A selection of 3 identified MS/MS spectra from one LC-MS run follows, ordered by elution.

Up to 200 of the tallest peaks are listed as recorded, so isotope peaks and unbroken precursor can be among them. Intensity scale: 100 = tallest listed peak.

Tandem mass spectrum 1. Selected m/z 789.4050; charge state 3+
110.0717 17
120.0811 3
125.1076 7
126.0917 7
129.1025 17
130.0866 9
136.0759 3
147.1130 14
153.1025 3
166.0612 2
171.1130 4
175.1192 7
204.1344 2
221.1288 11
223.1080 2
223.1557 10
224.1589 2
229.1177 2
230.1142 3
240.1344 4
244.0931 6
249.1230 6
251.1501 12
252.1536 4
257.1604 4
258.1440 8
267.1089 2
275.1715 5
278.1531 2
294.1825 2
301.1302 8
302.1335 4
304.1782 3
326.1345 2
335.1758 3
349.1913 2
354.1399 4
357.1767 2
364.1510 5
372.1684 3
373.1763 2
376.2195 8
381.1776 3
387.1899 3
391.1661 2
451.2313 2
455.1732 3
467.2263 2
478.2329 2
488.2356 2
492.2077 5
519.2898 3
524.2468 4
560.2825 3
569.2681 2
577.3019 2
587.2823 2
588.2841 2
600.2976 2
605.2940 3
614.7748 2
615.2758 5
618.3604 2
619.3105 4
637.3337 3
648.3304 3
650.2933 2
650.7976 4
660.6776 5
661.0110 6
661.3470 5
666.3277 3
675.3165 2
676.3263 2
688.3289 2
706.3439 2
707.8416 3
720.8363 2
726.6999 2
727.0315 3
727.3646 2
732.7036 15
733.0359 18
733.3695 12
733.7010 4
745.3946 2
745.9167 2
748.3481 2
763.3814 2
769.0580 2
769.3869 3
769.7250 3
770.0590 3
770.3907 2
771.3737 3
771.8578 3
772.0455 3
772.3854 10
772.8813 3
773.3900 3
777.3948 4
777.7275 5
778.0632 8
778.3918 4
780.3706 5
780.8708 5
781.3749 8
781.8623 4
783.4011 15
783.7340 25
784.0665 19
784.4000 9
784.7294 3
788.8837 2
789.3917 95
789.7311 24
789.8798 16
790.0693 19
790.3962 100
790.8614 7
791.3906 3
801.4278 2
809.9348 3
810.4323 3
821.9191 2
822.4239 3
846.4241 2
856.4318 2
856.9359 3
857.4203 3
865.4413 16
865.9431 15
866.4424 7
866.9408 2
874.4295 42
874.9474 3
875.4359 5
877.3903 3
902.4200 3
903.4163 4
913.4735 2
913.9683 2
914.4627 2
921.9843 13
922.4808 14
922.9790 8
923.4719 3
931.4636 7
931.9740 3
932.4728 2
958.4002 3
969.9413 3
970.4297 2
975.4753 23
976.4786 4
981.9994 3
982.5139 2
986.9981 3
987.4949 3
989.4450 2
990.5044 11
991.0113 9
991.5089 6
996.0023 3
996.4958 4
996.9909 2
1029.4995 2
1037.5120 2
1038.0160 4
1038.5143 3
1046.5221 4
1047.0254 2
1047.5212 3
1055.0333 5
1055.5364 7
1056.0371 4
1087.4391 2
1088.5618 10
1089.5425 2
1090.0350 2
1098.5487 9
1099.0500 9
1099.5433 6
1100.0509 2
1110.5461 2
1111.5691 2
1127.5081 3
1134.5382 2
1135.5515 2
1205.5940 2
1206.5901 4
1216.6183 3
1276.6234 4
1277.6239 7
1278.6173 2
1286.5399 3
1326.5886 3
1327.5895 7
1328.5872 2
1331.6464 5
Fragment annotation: 147.1130 (y1+ +K); 275.1715 (y2+ +Q); 376.2195 (y3+ +T); 619.3105 (y5+ +NE); 748.3481 (y6+ +E); 877.3903 (y7+ +E); 772.3854 (y13++); 821.9191 (y14++ +V); 865.4413 (y15++ +S); 921.9843 (y16++ +L); 990.5044 (y17++ +H); 660.6776 (y17+++); 1055.0333 (y18++ +E); 1098.5487 (y19++ +S); 732.7036 (y19+++); 171.1130 (b1+ +(ac)-K); 258.1440 (b2+ +S); 387.1899 (b3+ +E); 524.2468 (b4+ +H); 637.3337 (b5+ +L); 809.9348 (b14++); 931.4636 (b16++ +EN); 996.0023 (b17++ +E); 1046.5221 (b18++ +T); 1110.5461 (b19++ +Q); 129.1025 (y1-H2O+); 130.0866 (y1-NH3+); 257.1604 (y2-H2O+); 488.2356 (y4-NH3+); 763.3814 (y13-H2O++); 856.4318 (y15-H2O++); 856.9359 (y15-NH3++); 913.4735 (y16-NH3++); 981.9994 (y17-NH3++); 1089.5425 (y19-H2O++); 240.1344 (b2-H2O+); 706.3439 (b6-H2O+); 801.4278 (b14-NH3++); 986.9981 (b17-H2O++); 1037.5120 (b18-H2O++); 1038.0160 (b18-NH3++); 783.4011 (parent-H2O+++); 783.7340 (parent-NH3+++); 354.1399 (int(SEH)); 467.2263 (int(SEHL)); 110.0717 (imm(H)); 661.0110 (y17+++ isotope); 661.3470 (y17+++ 2nd isotope); 733.0359 (y19+++ isotope); 733.3695 (y19+++ 2nd isotope); 733.7010 (y19+++ 3rd isotope); 772.8813 (y13++ isotope); 773.3900 (y13++ 2nd isotope); 784.0665 (parent-NH3+++ isotope); 784.4000 (parent-NH3+++ 2nd isotope); 784.7294 (parent-NH3+++ 3rd isotope); 810.4323 (b14++ isotope); 822.4239 (y14++ isotope); 865.9431 (y15++ isotope); 866.4424 (y15++ 2nd isotope); 866.9408 (y15++ 3rd isotope); 913.9683 (y16-NH3++ isotope); 914.4627 (y16-NH3++ 2nd isotope); 922.4808 (y16++ isotope); 922.9790 (y16++ 2nd isotope); 987.4949 (b17-H2O++ isotope); 991.0113 (y17++ isotope); 991.5089 (y17++ 2nd isotope); 996.4958 (b17++ isotope); 996.9909 (b17++ 2nd isotope); 1038.5143 (b18-NH3++ isotope); 1047.0254 (b18++ isotope); 1047.5212 (b18++ 2nd isotope); 1055.5364 (y18++ isotope); 1056.0371 (y18++ 2nd isotope); 1090.0350 (y19-H2O++ isotope); 1099.0500 (y19++ isotope); 1099.5433 (y19++ 2nd isotope); 1100.0509 (y19++ 3rd isotope)
Assignment: (ac)-KSEHLSVRPQTALEENETQK
How sure: high, 85%
Alternatives: another sequence or form, very low, 15%
Explained intensity: 41%

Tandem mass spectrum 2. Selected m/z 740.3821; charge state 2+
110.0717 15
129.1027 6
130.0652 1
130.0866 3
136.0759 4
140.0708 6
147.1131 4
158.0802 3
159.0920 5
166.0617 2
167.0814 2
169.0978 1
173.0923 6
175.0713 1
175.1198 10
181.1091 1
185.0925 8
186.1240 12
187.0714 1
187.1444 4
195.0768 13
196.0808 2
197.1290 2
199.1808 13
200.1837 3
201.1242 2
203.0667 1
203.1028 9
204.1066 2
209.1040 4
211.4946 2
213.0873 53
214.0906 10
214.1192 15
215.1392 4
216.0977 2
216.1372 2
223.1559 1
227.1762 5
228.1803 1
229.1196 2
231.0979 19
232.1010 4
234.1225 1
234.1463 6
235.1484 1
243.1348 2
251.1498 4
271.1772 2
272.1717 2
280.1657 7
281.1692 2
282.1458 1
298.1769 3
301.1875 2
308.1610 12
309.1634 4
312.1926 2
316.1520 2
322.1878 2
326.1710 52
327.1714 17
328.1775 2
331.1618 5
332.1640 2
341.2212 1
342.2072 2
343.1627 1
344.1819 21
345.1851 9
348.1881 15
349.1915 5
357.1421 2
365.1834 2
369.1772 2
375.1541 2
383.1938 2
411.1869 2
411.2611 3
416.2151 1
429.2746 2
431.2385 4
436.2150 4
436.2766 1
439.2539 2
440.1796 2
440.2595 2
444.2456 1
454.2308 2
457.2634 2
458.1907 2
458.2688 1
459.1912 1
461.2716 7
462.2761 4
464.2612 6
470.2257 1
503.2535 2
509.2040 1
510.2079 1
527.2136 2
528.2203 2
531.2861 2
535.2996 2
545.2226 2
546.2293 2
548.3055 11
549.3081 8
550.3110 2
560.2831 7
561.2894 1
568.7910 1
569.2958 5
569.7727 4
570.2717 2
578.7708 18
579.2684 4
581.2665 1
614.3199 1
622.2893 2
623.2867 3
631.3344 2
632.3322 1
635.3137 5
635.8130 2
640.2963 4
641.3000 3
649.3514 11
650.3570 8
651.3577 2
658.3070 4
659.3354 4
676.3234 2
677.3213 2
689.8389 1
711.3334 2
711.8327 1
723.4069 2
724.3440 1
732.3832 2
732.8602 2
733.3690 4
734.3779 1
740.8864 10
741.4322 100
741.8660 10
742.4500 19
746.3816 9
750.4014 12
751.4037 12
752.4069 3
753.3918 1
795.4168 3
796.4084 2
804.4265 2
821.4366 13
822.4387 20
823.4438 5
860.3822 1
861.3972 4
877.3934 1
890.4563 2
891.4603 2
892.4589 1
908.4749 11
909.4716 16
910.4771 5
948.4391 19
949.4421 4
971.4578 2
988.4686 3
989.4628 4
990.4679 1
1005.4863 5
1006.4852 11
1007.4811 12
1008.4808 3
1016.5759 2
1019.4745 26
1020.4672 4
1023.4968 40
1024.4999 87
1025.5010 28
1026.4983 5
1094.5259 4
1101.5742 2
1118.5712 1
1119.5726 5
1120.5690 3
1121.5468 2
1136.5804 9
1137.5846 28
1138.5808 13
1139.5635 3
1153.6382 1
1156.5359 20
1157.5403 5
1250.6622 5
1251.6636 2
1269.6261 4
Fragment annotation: 147.1131 (y1+ +K); 234.1463 (y2+ +S); 348.1881 (y3+ +N); 461.2716 (y4+ +L); 548.3055 (y5+ +S); 649.3514 (y6+ +T); 750.4014 (y7+ +T); 821.4366 (y8+ +A); 908.4749 (y9+ +S); 1023.4968 (y10+ +N(deam)); 1136.5804 (y11+ +L); 568.7910 (y11++); 231.0979 (b2+ +ET); 344.1819 (b3+ +L); 457.2634 (b4+ +L); 129.1027 (y1-H2O+); 130.0866 (y1-NH3+); 216.1372 (y2-H2O+); 331.1618 (y3-NH3+); 444.2456 (y4-NH3+); 732.3832 (y7-H2O+); 733.3690 (y7-NH3+); 890.4563 (y9-H2O+); 1005.4863 (y10-H2O+); 1118.5712 (y11-H2O+); 560.2831 (y11-NH3++); 213.0873 (b2-H2O+); 326.1710 (b3-H2O+); 439.2539 (b4-H2O+); 203.1028 (a2+); 429.2746 (a4+); 173.0923 (int(AT)); 175.0713 (int(N(deam)S-CO)); 187.1444 (int(TL-CO)); 197.1290 (int(TL-H2O)); 199.1808 (int(LL-CO)); 201.1242 (int(SL)); 203.0667 (int(N(deam)S)); 215.1392 (int(TL)); 227.1762 (int(LL)); 229.1196 (int(LN(deam))); 316.1520 (int(LN(deam)S)); 375.1541 (int(N(deam)SAT)); 416.2151 (int(TSLN)); 200.1837 (int(LL-CO) isotope); 204.1066 (a2+ isotope); 214.0906 (b2-H2O+ isotope); 228.1803 (int(LL) isotope); 232.1010 (b2+ isotope); 235.1484 (y2+ isotope); 327.1714 (b3-H2O+ isotope); 328.1775 (b3-H2O+ 2nd isotope); 332.1640 (y3-NH3+ isotope); 345.1851 (b3+ isotope); 349.1915 (y3+ isotope); 462.2761 (y4+ isotope); 650.3570 (y6+ isotope); 651.3577 (y6+ 2nd isotope); 734.3779 (y7-NH3+ isotope)
Assignment: ETLLN(deam)SATTSLNSK
How sure: very high, 99%
Alternatives: none
Explained intensity: 35%

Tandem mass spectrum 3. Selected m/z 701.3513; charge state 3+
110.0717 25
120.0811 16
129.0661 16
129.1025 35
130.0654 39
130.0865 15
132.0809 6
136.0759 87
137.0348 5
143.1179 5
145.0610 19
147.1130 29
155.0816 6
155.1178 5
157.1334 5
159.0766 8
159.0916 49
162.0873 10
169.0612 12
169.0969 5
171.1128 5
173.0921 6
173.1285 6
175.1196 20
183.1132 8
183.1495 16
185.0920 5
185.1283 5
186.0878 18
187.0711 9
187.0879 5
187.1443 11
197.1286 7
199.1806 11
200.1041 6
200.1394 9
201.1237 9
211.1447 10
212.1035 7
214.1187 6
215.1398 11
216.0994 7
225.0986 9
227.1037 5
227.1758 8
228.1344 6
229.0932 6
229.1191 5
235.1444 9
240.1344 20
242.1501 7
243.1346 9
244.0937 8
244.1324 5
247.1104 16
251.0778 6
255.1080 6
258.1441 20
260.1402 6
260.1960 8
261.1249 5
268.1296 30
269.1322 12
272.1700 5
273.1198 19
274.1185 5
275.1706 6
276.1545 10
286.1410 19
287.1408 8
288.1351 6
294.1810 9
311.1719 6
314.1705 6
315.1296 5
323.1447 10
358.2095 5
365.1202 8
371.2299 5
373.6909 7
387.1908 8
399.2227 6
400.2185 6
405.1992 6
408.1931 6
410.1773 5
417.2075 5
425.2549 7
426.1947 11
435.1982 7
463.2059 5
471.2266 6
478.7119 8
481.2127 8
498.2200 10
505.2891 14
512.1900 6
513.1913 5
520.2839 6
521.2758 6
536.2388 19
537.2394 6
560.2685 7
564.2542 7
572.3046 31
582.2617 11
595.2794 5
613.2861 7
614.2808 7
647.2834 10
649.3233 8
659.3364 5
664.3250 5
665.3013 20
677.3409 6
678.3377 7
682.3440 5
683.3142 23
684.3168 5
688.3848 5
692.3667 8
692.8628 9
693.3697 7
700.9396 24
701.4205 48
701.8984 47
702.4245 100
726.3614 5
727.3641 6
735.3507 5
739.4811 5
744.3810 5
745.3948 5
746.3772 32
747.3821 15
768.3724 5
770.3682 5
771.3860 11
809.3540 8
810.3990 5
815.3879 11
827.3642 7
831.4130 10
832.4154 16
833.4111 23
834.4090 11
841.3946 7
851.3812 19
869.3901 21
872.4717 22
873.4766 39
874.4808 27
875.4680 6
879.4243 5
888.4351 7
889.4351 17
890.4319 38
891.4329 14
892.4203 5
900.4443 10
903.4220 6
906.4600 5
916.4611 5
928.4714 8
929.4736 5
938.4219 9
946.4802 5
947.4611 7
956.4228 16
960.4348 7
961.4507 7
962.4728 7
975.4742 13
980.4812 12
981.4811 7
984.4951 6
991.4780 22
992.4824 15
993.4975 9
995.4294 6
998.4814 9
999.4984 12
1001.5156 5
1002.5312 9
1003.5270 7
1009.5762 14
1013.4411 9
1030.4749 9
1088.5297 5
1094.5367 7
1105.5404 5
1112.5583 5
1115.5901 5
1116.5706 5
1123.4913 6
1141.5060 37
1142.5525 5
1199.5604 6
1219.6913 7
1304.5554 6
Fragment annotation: 147.1130 (y1+ +K); 276.1545 (y2+ +E); 405.1992 (y3+ +E); 536.2388 (y4+ +M); 649.3233 (y5+ +I); 746.3772 (y6+ +P); 373.6909 (y6++); 833.4111 (y7+ +S); 417.2075 (y7++); 890.4319 (y8+ +G); 991.4780 (y9+ +T); 129.0661 (b2+ +AG); 216.0994 (b3+ +S); 273.1198 (b4+ +G); 727.3641 (b16++); 129.1025 (y1-H2O+); 130.0865 (y1-NH3+); 258.1441 (y2-H2O+); 387.1908 (y3-H2O+); 906.4600 (y17-H2O++); 255.1080 (b4-H2O+); 980.4812 (b11-H2O+); 371.2299 (int(SGLL)); 471.2266 (int(PIME)); 110.0717 (imm(H)); 537.2394 (y4+ isotope); 747.3821 (y6+ isotope); 834.4090 (y7+ isotope); 891.4329 (y8+ isotope); 981.4811 (b11-H2O+ isotope); 992.4824 (y9+ isotope)
Assignment: AGSGLLSHSSTLTGSPIMEEK
How sure: very high, 99%
Alternatives: none
Explained intensity: 20%

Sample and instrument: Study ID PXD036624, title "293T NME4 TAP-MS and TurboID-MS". Source species: Homo sapiens. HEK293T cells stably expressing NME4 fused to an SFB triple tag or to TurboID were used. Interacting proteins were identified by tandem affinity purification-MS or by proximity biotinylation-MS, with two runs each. Peptides were generated by digestion with trypsin. Measured on Q Exactive HF (HCD).